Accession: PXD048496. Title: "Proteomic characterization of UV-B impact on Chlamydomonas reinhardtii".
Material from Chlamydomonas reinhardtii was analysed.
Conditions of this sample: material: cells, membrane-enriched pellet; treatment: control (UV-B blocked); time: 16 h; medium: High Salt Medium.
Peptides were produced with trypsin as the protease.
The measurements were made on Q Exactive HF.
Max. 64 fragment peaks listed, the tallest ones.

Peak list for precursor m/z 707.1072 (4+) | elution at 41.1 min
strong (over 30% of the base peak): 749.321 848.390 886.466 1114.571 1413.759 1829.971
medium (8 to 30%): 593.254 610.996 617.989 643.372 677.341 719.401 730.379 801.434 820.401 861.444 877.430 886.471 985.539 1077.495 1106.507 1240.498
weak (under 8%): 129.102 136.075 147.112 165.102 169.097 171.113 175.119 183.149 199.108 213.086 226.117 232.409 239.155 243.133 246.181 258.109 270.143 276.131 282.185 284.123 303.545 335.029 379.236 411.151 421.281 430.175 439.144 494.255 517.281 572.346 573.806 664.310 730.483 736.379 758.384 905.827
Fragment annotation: y1 = 175.119, y8 = 886.471, y9 = 985.539, y10 = 1114.571, y13++ = 719.401, b7 = 749.321, b8 = 848.390, b11-NH3++ = 593.254, PDA internal = 284.123, PDAPL internal = 494.255, imm Y = 136.075
ID: ADRDYAGVQEPDAPLLEVPGQDKVSR (fairly high)
Modifications: none
Monoisotopic mass: 2824.3992 Da
Precursor mass error: +0.2 ppm
Share of listed intensity explained: 30%
Cleavages seen: 7 of 25
Source protein: V-type proton ATPase subunit a (CHLRE_09g402500v5, A8J1K0)
Protein positions: 154-179
Organism: Chlamydomonas reinhardtii
Order not fixed by the main ion series: A1-G7, Q9-A13, P14-L16, P19-S25